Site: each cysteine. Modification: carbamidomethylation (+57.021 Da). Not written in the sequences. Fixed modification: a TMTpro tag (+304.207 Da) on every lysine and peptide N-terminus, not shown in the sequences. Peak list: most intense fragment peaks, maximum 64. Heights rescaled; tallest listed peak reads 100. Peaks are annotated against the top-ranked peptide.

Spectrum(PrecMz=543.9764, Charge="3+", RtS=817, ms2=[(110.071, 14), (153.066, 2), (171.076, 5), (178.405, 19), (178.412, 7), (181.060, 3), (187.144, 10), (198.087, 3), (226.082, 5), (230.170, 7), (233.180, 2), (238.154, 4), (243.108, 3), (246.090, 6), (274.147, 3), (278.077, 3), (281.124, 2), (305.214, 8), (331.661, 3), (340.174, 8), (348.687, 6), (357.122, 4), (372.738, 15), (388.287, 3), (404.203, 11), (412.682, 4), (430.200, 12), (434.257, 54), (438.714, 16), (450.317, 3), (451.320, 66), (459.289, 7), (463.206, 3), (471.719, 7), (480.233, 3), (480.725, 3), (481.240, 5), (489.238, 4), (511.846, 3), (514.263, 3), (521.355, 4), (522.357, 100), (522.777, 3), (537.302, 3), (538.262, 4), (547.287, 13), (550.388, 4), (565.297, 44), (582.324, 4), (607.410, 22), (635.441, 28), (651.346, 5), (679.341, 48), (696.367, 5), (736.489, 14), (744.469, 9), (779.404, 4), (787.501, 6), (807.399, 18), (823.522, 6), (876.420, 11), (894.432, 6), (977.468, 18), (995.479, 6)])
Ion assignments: 243.108 [int(NQ)]; 246.090 [int(MN)]; 305.214 [whole tag]; 434.257 [b1]; 451.320 [y1]; 522.357 [y2]; 537.302 [a2]; 547.287 [b2-18]; 565.297 [b2]; 635.441 [y3]; 651.346 [a3]; 679.341 [b3]; 736.489 [y4]; 779.404 [a4]; 807.399 [b4]; 823.522 [y5]; 876.420 [b5-18]; 894.432 [b5]; 977.468 [b6-18]; 995.479 [b6]
Rank 1: EMNQSTLAK (99%)
Molecular formula: C57[13C]14H122N14[15N]4O22S | Error: +1.3 ppm | Explained intensity: 63% | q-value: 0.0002 | Protein match: DNA-binding protein SATB2 (SATB2, Q9UPW6) | Taxon: Homo sapiens | Measured neutral mass: 1628.907 Da | Stretches of unproven order: none

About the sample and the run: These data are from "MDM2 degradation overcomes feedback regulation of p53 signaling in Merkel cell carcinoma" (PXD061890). Derived from Homo sapiens. Digestion was done with trypsin. These are HCD spectra acquired on Orbitrap Fusion Lumos.